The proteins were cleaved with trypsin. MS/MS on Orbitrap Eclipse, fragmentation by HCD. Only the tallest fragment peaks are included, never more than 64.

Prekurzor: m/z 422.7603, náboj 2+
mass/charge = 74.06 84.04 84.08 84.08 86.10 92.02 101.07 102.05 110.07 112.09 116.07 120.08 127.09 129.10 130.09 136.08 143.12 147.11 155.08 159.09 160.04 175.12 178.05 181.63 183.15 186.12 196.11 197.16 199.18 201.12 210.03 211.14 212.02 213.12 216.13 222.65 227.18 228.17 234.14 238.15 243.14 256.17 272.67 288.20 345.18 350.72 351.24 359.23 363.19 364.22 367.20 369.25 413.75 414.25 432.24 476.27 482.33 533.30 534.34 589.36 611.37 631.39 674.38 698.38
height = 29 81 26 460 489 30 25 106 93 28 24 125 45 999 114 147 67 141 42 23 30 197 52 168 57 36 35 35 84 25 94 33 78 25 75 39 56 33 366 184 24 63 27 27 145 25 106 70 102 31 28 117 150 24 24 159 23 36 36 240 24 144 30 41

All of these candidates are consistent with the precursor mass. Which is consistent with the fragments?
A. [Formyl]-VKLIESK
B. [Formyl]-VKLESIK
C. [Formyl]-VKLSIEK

Answer: A

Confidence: probable
Explained peaks:
- y(1)-H2O+, 129.10
- imm. L/I, 86.10
- imm. K-NH3, 84.08
- y(2)+, 234.14
- y(5)+, 589.36
- b(2)-H2O+, 238.15
- y(4)+, 476.27
- prec-H2O++, 413.75
- y(3)-H2O+, 345.18
- y(1)+, 147.11
- b(3)+, 369.25
- y(1)-NH3+, 130.09
- imm. E, 102.05
- b(3)-H2O+, 351.24
- y(3)+, 363.19
- int LI-CO, 199.18
- imm. E-H2O, 84.04
- y(2)-H2O+, 216.13
- y(6)++, 359.23
- b(2)+, 256.17
- int LI, 227.18
- a(2)+, 228.17
- y(6)-NH3++, 350.72
- prec-NH3++, 414.25
- b(5)+, 611.37
- int IE, 243.14
- b(4)+, 482.33